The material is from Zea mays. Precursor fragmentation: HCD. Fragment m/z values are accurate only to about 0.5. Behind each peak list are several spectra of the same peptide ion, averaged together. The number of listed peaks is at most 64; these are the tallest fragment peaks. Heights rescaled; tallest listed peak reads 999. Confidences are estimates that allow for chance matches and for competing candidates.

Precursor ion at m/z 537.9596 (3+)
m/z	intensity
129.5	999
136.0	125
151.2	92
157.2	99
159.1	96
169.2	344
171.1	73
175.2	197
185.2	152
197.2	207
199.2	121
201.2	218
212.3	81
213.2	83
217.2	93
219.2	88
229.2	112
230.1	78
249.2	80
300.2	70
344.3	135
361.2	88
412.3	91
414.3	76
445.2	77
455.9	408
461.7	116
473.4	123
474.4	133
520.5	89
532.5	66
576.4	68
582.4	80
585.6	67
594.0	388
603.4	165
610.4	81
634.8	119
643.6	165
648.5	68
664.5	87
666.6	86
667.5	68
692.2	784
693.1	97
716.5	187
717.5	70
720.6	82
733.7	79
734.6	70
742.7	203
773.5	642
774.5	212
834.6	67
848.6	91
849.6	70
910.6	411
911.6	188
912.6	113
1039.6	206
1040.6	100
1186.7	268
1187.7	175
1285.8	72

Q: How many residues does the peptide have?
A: 13 amino acid residues.

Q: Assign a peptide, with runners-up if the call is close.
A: KTPVFEHGLELWR - high

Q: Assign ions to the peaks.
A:
m/z 157.2: y1-18
m/z 159.1: immonium W
m/z 175.2: y1
m/z 212.3: b2-18
m/z 213.2: b2-17
m/z 344.3: y2-17
m/z 361.2: y2
m/z 455.9: y7^2
m/z 461.7: y11^3
m/z 474.4: y3
m/z 520.5: y8^2
m/z 594.0: y9^2
m/z 603.4: y4
m/z 643.6: y10^2
m/z 692.2: y11^2
m/z 716.5: y5
m/z 717.5: y5+i
m/z 733.7: y12-18^2
m/z 742.7: y12^2
m/z 773.5: y6
m/z 774.5: y6+i
m/z 910.6: y7
m/z 911.6: y7+i
m/z 1039.6: y8
m/z 1040.6: y8+i
m/z 1186.7: y9
m/z 1187.7: y9+i
m/z 1285.8: y10

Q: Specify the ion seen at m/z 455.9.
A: m/z: 455.9 | Ion: y7^2 | Description: the last 7 residues (HGLELWR), charge 2+